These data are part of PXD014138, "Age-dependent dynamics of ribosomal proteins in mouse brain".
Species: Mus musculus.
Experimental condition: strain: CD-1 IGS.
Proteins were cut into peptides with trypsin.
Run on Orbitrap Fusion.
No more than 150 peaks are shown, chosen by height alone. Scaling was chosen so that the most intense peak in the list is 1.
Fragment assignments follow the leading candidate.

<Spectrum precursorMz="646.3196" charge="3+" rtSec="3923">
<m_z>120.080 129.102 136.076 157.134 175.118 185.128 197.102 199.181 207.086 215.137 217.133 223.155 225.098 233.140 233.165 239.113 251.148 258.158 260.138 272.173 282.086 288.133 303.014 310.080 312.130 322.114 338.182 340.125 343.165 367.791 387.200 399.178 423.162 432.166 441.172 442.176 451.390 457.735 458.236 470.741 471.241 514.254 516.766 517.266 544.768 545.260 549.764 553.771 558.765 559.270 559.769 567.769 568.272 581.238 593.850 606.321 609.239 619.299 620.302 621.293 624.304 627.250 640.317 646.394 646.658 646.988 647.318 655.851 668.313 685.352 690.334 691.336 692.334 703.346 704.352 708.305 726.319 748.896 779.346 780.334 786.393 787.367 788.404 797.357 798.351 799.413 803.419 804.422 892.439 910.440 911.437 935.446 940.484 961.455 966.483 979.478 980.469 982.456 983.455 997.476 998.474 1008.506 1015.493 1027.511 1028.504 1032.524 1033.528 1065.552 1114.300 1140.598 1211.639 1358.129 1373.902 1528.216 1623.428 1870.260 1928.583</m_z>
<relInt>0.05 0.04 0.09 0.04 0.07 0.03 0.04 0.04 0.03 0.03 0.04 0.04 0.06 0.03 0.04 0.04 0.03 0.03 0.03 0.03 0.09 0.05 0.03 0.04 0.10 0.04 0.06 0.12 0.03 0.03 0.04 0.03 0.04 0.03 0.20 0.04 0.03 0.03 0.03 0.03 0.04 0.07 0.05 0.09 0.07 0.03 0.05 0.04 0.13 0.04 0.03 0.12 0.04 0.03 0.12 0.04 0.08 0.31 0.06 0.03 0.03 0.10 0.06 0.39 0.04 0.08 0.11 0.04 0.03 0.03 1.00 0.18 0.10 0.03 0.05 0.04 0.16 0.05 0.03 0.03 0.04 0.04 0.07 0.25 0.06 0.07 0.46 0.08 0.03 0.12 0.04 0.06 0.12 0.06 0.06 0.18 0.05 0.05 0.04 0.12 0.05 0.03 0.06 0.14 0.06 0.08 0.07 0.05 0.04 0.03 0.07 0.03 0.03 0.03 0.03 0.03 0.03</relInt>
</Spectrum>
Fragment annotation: y6 (690.334); y7 (803.419); y5 (619.299); b7 (797.357); b4 (441.172); b9-H2O (979.478); y6 iso1 (691.336); b6 (726.319); y9 (1027.511); b10-H2O^2 (558.765); b3 (340.125); y8 (940.484); b8 (910.440); b9 (997.476); b10^2 (567.769); a3 (312.130); b5 (627.250); y6 iso2 (692.334); b5-H2O (609.239); y7 iso1 (804.422); y14^2 (799.413); y1 (175.118); y11 (1211.639); y9^2 (514.254); y5 iso1 (620.302); prec-H2O^3 (640.317); y3^2 (225.098); int LSH (338.182); int TW (288.133); y13^2 (748.896); b9 iso1 (998.474); y11^2 (606.321); int AL-CO (157.134); int HI-CO (223.155); b10-H2O^2 iso1 (559.270); b10^2 iso1 (568.272); b6-H2O (708.305); y12^2 (655.851); b4-H2O (423.162); int TWV (387.200); b3-H2O (322.114); y7-NH3 (786.393); b4 iso1 (442.176); int HT (239.113); b8 iso1 (911.437); int HI (251.148); int TW-CO (260.138); b11^2 (624.304); y10 (1140.598); y8^2 (470.741); b7-H2O (779.346); int TWVA (458.236); y4-NH3 (545.260); b8-H2O (892.439); y3-NH3 (432.166); b10-H2O^2 iso2 (559.769); int AL (185.128); b7^2 (399.178)
Assignment: (fo)-SSHTWVALSHIAGLC(cam)NR
Match probability: 0.75
Other contenders: S(fo)SHTWVALSHIAGLC(cam)NR (0.05); SS(fo)HTWVALSHIAGLC(cam)NR (0.05)